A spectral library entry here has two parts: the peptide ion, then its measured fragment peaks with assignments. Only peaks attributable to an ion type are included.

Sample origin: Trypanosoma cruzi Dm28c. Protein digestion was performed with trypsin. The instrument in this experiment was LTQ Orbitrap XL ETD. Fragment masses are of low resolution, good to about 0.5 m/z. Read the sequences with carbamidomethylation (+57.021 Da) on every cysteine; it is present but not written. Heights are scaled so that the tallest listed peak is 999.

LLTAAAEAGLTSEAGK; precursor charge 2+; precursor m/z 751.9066
mass=275.1;height=98[y3] mass=310.2;height=38[b3-H2O] mass=328.1;height=33[b3] mass=381.2;height=65[b4-H2O] mass=404.3;height=60[y4] mass=452.2;height=89[b5-H2O] mass=470.3;height=69[b5] mass=491.2;height=295[y5]
mass=492.2;height=51[y5 isotope] mass=513.2;height=43[a6] mass=523.3;height=143[b6-H2O] mass=541.3;height=88[b6] mass=592.3;height=451[y6] mass=593.3;height=88[y6 isotope] mass=642.4;height=31[a7] mass=652.3;height=253[b7-H2O]
mass=653.4;height=56[b7-H2O isotope] mass=670.4;height=132[b7] mass=705.4;height=272[y7] mass=706.4;height=112[y7 isotope] mass=723.4;height=347[b8-H2O] mass=724.4;height=102[b8-H2O isotope] mass=762.3;height=999[y8] mass=763.3;height=262[y8 isotope]
mass=780.3;height=96[b9-H2O] mass=798.5;height=85[b9] mass=799.4;height=31[b9 isotope] mass=815.4;height=40[y9-H2O] mass=833.4;height=661[y9] mass=834.4;height=132[y9 isotope] mass=911.5;height=151[b10] mass=912.5;height=69[b10 isotope]
mass=962.4;height=506[y10] mass=963.4;height=204[y10 isotope] mass=994.5;height=69[b11-H2O] mass=1012.4;height=113[b11] mass=1013.5;height=49[b11 isotope] mass=1015.4;height=38[y11-H2O] mass=1033.4;height=501[y11] mass=1034.5;height=224[y11 isotope]
mass=1081.6;height=32[b12-H2O] mass=1104.5;height=198[y12] mass=1105.5;height=127[y12 isotope] mass=1175.6;height=71[y13] mass=1176.6;height=33[y13 isotope] mass=1210.6;height=37[b13-H2O] mass=1211.6;height=34[b13-H2O isotope] mass=1276.6;height=101[y14]
mass=1277.6;height=56[y14 isotope] mass=1299.6;height=93[b14] mass=1300.7;height=44[b14 isotope]
Posterior probability: 99%

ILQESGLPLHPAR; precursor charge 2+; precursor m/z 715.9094
mass=325.1;height=26[y3-H2O] mass=343.2;height=276[y3] mass=355.3;height=29[b3] mass=480.3;height=150[y4] mass=484.3;height=45[b4] mass=594.0;height=326[y11-H2O++] mass=603.0;height=175[y11++] mass=610.3;height=45[b6-H2O]
mass=611.2;height=63[b6-NH3] mass=612.3;height=34[b6-NH3 isotope] mass=628.4;height=52[b6] mass=659.1;height=88[y12++] mass=690.4;height=999[y6] mass=691.3;height=347[y6 isotope] mass=723.4;height=31[b7-H2O] mass=724.3;height=33[b7-NH3]
mass=741.4;height=116[b7] mass=742.4;height=28[b7 isotope] mass=803.4;height=98[y7] mass=804.6;height=47[y7 isotope] mass=838.6;height=22[b8] mass=860.5;height=228[y8] mass=861.4;height=96[y8 isotope] mass=934.5;height=36[b9-NH3]
mass=947.5;height=198[y9] mass=948.6;height=115[y9 isotope] mass=951.5;height=27[b9] mass=1076.5;height=187[y10] mass=1077.6;height=74[y10 isotope] mass=1088.5;height=287[b10] mass=1089.6;height=150[b10 isotope] mass=1204.5;height=61[y11]
mass=1205.6;height=24[y11 isotope] mass=1256.8;height=20[b12]
Posterior probability: 99%